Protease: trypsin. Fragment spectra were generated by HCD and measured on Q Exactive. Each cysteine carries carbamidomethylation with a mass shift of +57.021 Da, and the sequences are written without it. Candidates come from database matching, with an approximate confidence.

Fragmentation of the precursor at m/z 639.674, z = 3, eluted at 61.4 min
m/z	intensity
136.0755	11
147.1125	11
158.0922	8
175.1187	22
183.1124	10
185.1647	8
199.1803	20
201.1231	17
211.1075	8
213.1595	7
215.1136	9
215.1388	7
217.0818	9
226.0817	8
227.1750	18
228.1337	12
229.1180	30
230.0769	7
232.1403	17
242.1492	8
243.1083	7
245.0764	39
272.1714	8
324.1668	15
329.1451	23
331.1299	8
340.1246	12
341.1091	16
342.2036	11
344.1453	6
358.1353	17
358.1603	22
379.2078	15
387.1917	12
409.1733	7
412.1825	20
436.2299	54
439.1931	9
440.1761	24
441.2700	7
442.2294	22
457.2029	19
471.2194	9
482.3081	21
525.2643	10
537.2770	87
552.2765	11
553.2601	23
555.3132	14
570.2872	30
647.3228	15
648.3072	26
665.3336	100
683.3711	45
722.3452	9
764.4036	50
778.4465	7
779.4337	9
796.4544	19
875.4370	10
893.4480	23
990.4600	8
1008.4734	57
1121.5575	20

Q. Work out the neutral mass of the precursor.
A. The calculation (m/z − 1.00728) × 3 returns 1916.000 Da.

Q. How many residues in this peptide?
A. The peptide has 17 residues.

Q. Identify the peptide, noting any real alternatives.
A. QNDVLLILDEVQTGFGR - 99%

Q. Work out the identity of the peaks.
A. y1 at 175.1187; y2 at 232.1403; y3 at 379.2078; y4 at 436.2299; y5 at 537.2770; y6 at 665.3336; y7 at 764.4036; y8 at 893.4480; y9 at 1008.4734; y10 at 1121.5575; b2 at 243.1083; b3 at 358.1353; b4 at 457.2029; b5 at 570.2872; b6 at 683.3711; b7 at 796.4544; y1-17 at 158.0922; y6-18 at 647.3228; y6-17 at 648.3072; y6-18^2+ at 324.1668; y8-18 at 875.4370; y9-18 at 990.4600; b2-17 at 226.0817; b3-18 at 340.1246; b3-17 at 341.1091; b4-18 at 439.1931; b4-17 at 440.1761; b5-18 at 552.2765; b5-17 at 553.2601; b7-18 at 778.4465; b7-17 at 779.4337; a2 at 215.1136; int. VL-28 at 185.1647; int. LL-28 at 199.1803; int. LD-28 at 201.1231; int. VL at 213.1595; int. DE-28 at 217.0818; int. LL at 227.1750; int. VQ at 228.1337; int. LD at 229.1180; int. ND at 230.0769; int. DE at 245.0764; int. NDV at 329.1451; int. ILD at 342.2036; int. DEV at 344.1453; int. LDE at 358.1603; int. DVLL at 441.2700; int. NDVL at 442.2294

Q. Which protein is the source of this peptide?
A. Acetylornithine aminotransferase (argD, O27392, Methanothermobacter thermautotrophicus), residues 209 to 225.